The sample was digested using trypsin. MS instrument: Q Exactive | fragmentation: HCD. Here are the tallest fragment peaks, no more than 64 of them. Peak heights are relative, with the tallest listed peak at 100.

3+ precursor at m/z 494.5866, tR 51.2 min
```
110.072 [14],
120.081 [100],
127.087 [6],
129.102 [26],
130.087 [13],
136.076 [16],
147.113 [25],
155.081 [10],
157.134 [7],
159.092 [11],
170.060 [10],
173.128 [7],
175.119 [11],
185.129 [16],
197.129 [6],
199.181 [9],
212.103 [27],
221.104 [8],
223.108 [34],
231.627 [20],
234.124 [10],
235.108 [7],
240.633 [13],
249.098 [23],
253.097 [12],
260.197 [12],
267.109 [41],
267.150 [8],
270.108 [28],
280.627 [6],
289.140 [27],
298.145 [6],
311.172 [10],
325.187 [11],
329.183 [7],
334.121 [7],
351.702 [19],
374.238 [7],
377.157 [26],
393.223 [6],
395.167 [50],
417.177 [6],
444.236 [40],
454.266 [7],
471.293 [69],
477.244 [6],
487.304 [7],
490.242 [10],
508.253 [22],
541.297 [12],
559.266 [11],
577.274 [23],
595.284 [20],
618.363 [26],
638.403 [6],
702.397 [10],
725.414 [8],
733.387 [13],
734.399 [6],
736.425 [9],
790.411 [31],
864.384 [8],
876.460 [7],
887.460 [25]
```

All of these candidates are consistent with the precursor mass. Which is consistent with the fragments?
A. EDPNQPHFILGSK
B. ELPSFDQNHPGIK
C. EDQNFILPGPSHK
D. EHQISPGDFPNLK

D fits best.

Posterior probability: 99%
Explained peaks:
m/z 147.11: y1
m/z 260.20: y2
m/z 374.24: y3
m/z 471.29: y4
m/z 618.36: y5
m/z 733.39: y6
m/z 790.41: y7
m/z 887.46: y8
m/z 444.24: y8++
m/z 267.11: b2
m/z 395.17: b3
m/z 508.25: b4
m/z 595.28: b5
m/z 298.15: b5++
m/z 864.38: b8
m/z 129.10: y1-H2O
m/z 130.09: y1-NH3
m/z 454.27: y4-NH3
m/z 249.10: b2-H2O
m/z 377.16: b3-H2O
m/z 490.24: b4-H2O
m/z 577.27: b5-H2O
m/z 289.14: b5-H2O++
m/z 127.09: int. PG-CO
m/z 155.08: int. PG
m/z 212.10: int. PN
m/z 270.11: int. PGD
m/z 311.17: int. QIS-H2O
m/z 325.19: int. PNL
m/z 329.18: int. QIS
m/z 417.18: int. PGDF
m/z 110.07: immonium H
m/z 120.08: immonium F